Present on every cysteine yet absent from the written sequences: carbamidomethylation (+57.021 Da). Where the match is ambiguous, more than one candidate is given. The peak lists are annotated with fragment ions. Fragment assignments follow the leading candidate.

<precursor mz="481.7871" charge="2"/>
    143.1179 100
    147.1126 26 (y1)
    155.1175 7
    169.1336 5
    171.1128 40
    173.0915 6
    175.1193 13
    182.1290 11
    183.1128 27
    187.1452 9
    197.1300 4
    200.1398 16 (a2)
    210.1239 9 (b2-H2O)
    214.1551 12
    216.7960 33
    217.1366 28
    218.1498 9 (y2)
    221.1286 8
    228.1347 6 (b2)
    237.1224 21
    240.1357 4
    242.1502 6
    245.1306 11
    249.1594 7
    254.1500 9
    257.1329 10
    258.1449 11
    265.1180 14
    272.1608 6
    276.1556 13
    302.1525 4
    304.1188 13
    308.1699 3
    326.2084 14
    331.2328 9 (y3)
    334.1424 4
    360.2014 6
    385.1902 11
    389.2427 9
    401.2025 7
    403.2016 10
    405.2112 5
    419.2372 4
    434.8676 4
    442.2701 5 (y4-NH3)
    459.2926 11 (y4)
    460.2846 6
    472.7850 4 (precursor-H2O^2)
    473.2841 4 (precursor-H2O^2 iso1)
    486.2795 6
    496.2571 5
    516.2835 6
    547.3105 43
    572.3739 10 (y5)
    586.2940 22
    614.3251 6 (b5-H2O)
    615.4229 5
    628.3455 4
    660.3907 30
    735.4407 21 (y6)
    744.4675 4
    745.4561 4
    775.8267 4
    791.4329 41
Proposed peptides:
1) QVYIQLAK 0.99
PTMs: none
Error: -0.0 ppm
Share of listed intensity explained: 17%
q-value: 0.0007
Source protein: Transcription factor A, mitochondrial (TFAM, Q0II87)
Position in protein: 198-205
Taxon: Bos taurus
Measured neutral mass: 961.560 Da

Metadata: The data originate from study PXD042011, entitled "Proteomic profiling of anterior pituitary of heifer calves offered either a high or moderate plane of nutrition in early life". Origin (species): Bos taurus. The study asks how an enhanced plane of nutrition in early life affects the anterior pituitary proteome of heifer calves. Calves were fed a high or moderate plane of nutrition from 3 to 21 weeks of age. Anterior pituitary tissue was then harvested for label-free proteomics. The digesting enzyme was trypsin. Recorded with HCD fragmentation (instrument: Q Exactive HF).